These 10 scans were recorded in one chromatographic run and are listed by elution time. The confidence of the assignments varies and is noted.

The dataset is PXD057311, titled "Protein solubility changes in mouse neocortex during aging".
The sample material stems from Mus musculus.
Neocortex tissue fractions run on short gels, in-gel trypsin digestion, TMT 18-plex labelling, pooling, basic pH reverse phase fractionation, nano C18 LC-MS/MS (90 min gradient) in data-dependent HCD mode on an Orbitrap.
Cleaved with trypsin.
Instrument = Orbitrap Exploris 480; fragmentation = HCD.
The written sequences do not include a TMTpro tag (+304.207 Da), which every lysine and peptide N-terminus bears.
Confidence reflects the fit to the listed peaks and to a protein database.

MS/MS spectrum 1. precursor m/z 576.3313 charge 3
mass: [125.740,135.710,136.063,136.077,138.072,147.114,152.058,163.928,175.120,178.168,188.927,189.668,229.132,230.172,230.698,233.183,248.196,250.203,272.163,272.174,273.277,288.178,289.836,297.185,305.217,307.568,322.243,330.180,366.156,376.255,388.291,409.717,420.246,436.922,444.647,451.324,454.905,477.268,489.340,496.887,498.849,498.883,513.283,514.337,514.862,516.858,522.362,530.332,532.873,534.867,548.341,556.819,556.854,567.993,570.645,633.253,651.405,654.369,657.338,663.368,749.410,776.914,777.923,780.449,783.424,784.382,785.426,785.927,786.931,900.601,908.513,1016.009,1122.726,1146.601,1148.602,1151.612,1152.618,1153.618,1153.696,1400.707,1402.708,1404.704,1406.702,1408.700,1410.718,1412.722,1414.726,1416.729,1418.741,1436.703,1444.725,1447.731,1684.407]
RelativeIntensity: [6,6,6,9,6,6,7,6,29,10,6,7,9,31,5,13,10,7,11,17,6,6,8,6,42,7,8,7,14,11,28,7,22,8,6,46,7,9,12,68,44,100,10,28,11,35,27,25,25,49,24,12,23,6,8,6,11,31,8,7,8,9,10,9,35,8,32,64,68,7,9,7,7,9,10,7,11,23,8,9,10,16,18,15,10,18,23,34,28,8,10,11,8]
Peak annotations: y1+ +K 451.32, y2+ +A 522.36, y3+ +E 651.41, y4+ +E 780.45, y5+ +Q 908.51, y9++ 654.37, b1+ +D 420.25, b2+ +G 477.27, b4+ +VS 663.37, a3+ 548.34, tag ion 305.22
Leading candidate: DGVSRQEEAK
Match probability: 90%
Molecular formula: C60[13C]14H125N17[15N]4O25; Error: +12.4 ppm

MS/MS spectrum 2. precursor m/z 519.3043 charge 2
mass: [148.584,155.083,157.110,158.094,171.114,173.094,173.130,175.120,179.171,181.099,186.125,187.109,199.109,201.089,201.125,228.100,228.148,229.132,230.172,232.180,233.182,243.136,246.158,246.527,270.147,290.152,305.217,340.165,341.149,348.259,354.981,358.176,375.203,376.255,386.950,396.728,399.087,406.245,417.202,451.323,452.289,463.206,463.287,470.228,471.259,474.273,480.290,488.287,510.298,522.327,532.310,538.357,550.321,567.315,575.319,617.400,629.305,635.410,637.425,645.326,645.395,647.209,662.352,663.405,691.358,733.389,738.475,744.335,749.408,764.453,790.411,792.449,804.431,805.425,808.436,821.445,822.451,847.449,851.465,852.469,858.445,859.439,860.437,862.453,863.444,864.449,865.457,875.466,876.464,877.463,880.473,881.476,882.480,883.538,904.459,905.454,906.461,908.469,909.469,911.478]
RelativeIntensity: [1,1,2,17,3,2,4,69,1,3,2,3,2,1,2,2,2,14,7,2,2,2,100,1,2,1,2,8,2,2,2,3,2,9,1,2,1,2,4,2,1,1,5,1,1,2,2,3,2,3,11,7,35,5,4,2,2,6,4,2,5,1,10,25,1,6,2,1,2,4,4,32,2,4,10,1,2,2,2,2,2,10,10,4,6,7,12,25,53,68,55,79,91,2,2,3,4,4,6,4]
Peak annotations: y1+ +R 175.12, y2+ +A 246.16, y3+ +E 375.20, y4+ +I 488.29, y5+ +S 575.32, y6+ +S 662.35, b1+ +A 376.26, b2+ +S 463.29, b3+ +S 550.32, b4+ +I 663.41, b5+ +E 792.45, y1-H2O+ 157.11, y1-NH3+ 158.09, y2-H2O+ 228.15, y2-NH3+ 229.13, y3-NH3+ 358.18, y4-NH3+ 471.26, y6-NH3+ 645.33, b3-H2O+ 532.31, b4-H2O+ 645.40, a1+ 348.26, a3+ 522.33, a4+ 635.41, a5+ 764.45, precursor-H2O++ 510.30, int(SSIE) 417.20, tag ion 305.22
Leading candidate: ASSIEAR
Match probability: 99%
Molecular formula: C37[13C]7H77N11[15N]2O15; Error: +9.9 ppm; Taxon: Mus musculus

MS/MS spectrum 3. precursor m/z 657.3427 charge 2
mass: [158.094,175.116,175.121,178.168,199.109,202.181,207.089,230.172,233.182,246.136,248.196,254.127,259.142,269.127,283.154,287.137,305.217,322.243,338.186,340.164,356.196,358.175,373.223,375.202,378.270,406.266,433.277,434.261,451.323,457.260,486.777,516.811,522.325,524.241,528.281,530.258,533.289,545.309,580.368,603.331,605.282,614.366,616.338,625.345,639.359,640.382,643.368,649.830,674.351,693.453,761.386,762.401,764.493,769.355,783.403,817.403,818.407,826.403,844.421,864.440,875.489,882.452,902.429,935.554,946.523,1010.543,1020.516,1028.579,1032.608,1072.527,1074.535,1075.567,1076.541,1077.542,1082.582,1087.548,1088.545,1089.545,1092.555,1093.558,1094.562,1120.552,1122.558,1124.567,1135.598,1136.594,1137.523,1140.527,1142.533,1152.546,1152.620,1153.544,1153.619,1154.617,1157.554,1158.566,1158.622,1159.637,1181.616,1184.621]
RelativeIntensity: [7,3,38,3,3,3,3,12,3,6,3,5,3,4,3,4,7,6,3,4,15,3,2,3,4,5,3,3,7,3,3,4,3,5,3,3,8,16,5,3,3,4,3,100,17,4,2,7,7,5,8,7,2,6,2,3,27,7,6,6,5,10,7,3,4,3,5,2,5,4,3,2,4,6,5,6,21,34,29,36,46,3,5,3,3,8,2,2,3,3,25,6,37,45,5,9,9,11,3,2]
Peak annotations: y1+ +R 175.12, y3+ +AE 375.20, y5+ +GL 545.31, y6+ +E 674.35, y7+ +S 761.39, b1+ +T 406.27, b5+ 826.40, y1-NH3+ 158.09, y2-NH3+ 287.14, y3-NH3+ 358.18, y5-NH3+ 528.28, y8-CH4SO+ 844.42, b5-CH4SO+ 762.40, b6-CH4SO+ 875.49, b7-CH4SO+ 946.52, b8-CH4SO+ 1075.57, a1+ 378.27, precursor-CH4SO++ 625.35, tag ion 305.22
Leading candidate: TM[Oxidation]SEGLAER
Match probability: 90%
Molecular formula: C47[13C]7H93N13[15N]2O20S; Error: +6.9 ppm; Taxon: Mus musculus

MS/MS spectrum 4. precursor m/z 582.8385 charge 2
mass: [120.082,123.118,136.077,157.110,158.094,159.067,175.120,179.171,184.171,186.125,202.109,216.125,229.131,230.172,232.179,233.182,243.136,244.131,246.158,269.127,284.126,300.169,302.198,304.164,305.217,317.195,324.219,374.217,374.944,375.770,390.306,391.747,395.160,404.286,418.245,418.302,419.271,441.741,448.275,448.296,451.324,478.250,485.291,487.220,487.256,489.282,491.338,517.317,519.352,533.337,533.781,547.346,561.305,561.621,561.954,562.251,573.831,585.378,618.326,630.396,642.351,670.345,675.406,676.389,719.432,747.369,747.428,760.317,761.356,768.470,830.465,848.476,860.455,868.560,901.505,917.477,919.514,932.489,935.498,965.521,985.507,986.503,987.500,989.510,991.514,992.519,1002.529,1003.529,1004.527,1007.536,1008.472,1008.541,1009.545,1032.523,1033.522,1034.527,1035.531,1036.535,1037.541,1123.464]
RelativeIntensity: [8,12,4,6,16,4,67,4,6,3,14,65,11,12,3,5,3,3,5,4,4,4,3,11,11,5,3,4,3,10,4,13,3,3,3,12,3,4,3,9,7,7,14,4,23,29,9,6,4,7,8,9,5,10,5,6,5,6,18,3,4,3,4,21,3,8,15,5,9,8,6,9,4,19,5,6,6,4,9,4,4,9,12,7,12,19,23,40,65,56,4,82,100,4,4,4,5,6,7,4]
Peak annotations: y1+ +R 175.12, y2+ +A 246.16, y3+ +A 317.20, y4+ +T 418.25, y5+ +A 489.28, y6+ +E 618.33, y7+ +E 747.37, b1+ +L 418.30, b2+ +E 547.35, b3+ +E 676.39, b4+ +A 747.43, b5+ +T 848.48, b6+ +A 919.51, y1-H2O+ 157.11, y1-NH3+ 158.09, y2-NH3+ 229.13, y3-NH3+ 300.17, b5-H2O+ 830.47, b6-H2O+ 901.51, a1+ 390.31, a2+ 519.35, a4+ 719.43, precursor-H2O++ 573.83, int(ATA) 244.13, tag ion 305.22
Leading candidate: LEEATAAR
Match probability: 99%
Molecular formula: C43[13C]7H86N12[15N]2O17; Error: +13.2 ppm; Taxon: Mus musculus

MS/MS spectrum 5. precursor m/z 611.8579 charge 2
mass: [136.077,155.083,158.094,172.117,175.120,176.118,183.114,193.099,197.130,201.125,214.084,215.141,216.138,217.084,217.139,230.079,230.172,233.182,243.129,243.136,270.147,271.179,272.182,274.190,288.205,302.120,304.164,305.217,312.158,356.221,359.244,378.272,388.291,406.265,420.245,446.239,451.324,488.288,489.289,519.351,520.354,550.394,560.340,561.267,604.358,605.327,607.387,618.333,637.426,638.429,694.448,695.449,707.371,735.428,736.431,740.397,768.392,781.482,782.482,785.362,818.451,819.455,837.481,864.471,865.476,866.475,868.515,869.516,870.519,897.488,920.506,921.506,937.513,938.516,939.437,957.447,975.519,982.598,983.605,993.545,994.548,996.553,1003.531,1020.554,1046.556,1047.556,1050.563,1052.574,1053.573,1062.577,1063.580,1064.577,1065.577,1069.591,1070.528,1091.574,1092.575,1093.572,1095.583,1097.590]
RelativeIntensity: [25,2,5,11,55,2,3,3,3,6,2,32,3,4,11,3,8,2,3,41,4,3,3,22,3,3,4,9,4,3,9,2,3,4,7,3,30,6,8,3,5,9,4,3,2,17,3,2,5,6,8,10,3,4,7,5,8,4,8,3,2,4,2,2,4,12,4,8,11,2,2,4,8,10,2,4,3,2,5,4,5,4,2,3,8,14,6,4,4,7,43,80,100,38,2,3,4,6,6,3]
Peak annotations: y1+ +R 175.12, y2+ +I 288.21, y3+ +A 359.24, y4+ +E 488.29, b1+ +T 406.27, b2+ +L 519.35, b4+ +SE 735.43, b5+ +E 864.47, y1-NH3+ 158.09, y2-NH3+ 271.18, a1+ 378.27, tag ion 305.22
Leading candidate: TLSEEAIR
Match probability: 90%
Molecular formula: C46[13C]7H92N12[15N]2O18; Error: +10.0 ppm; Taxon: Mus musculus

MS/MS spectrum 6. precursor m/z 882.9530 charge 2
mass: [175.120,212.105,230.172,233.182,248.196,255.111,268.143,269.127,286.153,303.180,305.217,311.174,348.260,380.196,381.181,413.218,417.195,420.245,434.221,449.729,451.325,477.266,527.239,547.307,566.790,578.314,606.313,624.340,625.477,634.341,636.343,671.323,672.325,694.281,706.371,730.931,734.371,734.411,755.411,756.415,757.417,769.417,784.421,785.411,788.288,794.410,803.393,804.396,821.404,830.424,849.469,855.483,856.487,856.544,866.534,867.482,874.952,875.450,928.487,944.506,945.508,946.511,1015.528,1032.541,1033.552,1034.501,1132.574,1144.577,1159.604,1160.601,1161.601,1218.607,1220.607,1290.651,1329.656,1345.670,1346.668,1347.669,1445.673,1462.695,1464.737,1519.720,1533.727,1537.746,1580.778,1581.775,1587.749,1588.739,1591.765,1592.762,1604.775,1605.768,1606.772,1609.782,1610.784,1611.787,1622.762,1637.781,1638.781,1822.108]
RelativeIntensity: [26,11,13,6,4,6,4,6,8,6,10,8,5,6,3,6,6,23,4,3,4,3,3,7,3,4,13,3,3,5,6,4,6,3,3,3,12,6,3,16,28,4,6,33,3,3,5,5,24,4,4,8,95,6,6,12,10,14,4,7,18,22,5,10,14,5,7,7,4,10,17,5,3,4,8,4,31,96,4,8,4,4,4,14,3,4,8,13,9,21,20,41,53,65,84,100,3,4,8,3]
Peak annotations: y1+ +R 175.12, y2+ +Q 303.18, y3+ +M 434.22, y4+ +L 547.31, y5+ +S 634.34, y8+ +PNV 944.51, y10+ +QS 1159.60, y12+ +GE 1345.67, b1+ +D 420.25, b2+ +G 477.27, b3+ +E 606.31, b4+ +Q 734.37, b5+ +S 821.40, b9+ 1218.61, y2-NH3+ 286.15, y3-NH3+ 417.20, y7-NH3+ 830.42, b5-H2O+ 803.39, a3+ 578.31, a4+ 706.37, tag ion 305.22
Leading candidate: DGEQSPNVSLMQR
Match probability: 90%
Molecular formula: C66[13C]7H122N20[15N]2O26S; Error: +6.7 ppm; Taxon: Mus musculus

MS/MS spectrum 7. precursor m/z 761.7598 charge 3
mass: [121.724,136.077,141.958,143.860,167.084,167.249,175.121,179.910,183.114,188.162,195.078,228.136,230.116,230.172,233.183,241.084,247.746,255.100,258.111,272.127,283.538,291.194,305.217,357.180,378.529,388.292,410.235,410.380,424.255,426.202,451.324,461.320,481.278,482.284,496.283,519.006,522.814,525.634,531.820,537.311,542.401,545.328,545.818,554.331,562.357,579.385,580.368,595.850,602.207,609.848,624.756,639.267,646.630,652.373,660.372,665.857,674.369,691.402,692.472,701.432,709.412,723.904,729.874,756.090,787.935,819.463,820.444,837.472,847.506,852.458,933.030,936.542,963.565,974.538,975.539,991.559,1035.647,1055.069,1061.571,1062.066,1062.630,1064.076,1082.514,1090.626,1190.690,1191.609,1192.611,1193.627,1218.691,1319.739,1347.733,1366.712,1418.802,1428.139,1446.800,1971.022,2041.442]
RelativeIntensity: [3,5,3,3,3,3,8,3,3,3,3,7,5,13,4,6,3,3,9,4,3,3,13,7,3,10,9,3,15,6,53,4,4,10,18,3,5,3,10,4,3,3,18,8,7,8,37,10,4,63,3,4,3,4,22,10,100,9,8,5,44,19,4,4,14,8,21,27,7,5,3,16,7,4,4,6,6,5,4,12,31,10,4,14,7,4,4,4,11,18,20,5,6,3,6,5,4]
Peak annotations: y1+ +K 451.32, y2+ +E 580.37, y3+ +E 709.41, y4+ +Q 837.47, y5+ +V 936.54, b1+ +R 461.32, b5+ 847.51, b5++ 424.26, b7+ +GS 991.56, b7++ 496.28, b8+ +V 1090.63, b8++ 545.82, b9+ +Q 1218.69, b9++ 609.85, b10+ +E 1347.73, b10++ 674.37, b11+ +V 1446.80, b11++ 723.90, b12++ +Q 787.94, b13++ +E 852.46, y2-H2O+ 562.36, y3-H2O+ 691.40, y4-H2O+ 819.46, y4-NH3+ 820.44, y4-H2O++ 410.24, b4-NH3+ 701.43, b7-NH3+ 974.54, b10-NH3++ 665.86, a7+ 963.57, a8+ 1062.63, a9+ 1190.69, a10+ 1319.74, a11+ 1418.80, precursor-NH3+++ 756.09, int(VQ) 228.14, int(QE-CO) 230.12, int(QE) 258.11, int(VQE) 357.18, tag ion 305.22, b7-NH3+ iso1 975.54
Leading candidate: RGTVEGSVQEVQEEK
Match probability: 99%
Molecular formula: C84[13C]14H165N23[15N]4O34; Error: +9.3 ppm; Taxon: Mus musculus

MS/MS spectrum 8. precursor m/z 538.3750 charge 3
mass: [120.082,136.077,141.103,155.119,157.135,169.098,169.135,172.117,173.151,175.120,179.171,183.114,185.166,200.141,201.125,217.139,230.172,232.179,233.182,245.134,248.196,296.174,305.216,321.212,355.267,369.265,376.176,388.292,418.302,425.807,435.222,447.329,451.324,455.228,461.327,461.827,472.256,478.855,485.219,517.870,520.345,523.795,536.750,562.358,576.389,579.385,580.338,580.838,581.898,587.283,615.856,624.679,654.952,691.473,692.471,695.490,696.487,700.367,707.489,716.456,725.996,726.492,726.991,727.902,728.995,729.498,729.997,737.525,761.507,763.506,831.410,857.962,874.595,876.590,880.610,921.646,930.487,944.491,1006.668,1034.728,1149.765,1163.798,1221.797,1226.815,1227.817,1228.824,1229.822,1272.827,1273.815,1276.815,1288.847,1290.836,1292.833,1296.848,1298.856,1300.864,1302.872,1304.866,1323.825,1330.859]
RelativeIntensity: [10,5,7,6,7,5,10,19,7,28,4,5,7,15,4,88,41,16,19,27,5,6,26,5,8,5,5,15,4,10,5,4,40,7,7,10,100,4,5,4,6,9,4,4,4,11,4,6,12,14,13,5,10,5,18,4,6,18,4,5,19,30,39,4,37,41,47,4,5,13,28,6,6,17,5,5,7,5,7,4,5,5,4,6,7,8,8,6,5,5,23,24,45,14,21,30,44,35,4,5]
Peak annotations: y1+ +K 451.32, y3+ +GA 579.39, y4+ +L 692.47, b3+ +ALK 921.65, b3++ 461.33, b4+ +L 1034.73, b4++ 517.87, b6++ +GA 581.90, y3-NH3+ 562.36, tag ion 305.22
Leading candidate: ALKLGAK
Match probability: 65%
Also possible: other (confidence 35%)

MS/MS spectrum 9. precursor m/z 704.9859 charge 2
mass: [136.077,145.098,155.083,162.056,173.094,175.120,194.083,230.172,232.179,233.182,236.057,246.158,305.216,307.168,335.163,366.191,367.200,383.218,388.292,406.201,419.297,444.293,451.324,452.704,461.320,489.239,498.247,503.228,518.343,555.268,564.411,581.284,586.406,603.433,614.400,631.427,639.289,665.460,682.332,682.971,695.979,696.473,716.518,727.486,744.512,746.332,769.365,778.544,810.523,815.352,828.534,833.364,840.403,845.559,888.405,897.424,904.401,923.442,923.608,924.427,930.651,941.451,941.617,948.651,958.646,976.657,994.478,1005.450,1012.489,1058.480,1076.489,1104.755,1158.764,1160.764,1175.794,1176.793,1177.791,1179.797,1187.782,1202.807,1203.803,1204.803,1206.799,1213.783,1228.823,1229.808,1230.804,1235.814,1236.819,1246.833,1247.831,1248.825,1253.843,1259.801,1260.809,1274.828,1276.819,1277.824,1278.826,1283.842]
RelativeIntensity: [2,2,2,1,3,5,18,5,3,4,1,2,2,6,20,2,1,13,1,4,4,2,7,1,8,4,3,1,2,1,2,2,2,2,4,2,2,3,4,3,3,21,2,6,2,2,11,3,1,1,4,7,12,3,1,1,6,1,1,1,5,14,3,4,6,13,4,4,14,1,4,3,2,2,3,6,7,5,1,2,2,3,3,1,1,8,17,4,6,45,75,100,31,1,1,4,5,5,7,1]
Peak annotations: y1+ +K 451.32, y2+ +L 564.41, y3+ +T 665.46, y4+ +L 778.54, y6+ +GI 948.65, b1+ +R 461.32, b2+ +G 518.34, b3+ +I 631.43, b4+ +L 744.51, b5+ +T 845.56, b6+ +L 958.65, b3-NH3+ 614.40, b4-NH3+ 727.49, b5-NH3+ 828.53, b6-NH3+ 941.62, a3+ 603.43, a4+ 716.52, a6+ 930.65, precursor-H2O++ 695.98, precursor-NH3++ 696.47, tag ion 305.22
Leading candidate: RGILTLK
Match probability: 90%
Molecular formula: C52[13C]14H119N13[15N]4O15; Error: +10.6 ppm

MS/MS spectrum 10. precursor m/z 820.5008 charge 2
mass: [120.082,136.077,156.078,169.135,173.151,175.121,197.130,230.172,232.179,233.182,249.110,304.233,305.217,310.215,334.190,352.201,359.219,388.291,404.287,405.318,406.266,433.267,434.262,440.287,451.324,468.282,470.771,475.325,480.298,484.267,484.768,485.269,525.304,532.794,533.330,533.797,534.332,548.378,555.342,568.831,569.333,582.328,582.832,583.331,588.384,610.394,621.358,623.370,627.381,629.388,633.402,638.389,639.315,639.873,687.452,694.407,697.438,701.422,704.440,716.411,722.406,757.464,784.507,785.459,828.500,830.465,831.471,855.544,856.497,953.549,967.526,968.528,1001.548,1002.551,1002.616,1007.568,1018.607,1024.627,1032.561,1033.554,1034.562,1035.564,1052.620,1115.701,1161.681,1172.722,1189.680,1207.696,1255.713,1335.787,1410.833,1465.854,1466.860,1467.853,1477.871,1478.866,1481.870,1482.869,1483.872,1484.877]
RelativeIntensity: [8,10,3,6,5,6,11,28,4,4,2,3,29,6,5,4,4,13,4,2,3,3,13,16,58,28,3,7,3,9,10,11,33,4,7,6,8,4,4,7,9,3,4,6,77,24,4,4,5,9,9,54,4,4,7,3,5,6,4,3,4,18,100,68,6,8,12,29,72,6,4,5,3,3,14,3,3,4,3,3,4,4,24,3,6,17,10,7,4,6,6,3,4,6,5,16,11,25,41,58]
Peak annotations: y1+ +K 451.32, y2+ +H 588.38, y3+ +V 687.45, y4+ +P 784.51, y5+ +A 855.54, y6+ +F 1002.62, y7+ +L 1115.70, y8+ +G 1172.72, b1+ +Y 468.28, b2+ +G 525.30, b3+ +L 638.39, b4+ +F 785.46, b5+ +A 856.50, b6+ +P 953.55, b7+ +V 1052.62, b8+ +H 1189.68, a1+ 440.29, a3+ 610.39, a4+ 757.46, a5+ 828.50, a7+ 1024.63, a8+ 1161.68, int(PV-CO) 169.14, int(PV) 197.13, int(PVH) 334.19, F immonium 120.08, Y immonium 136.08, tag ion 305.22
Leading candidate: YGLFAPVHK
Match probability: 99%
Molecular formula: C67[13C]14H124N14[15N]4O17; Error: +7.8 ppm; Taxon: Mus musculus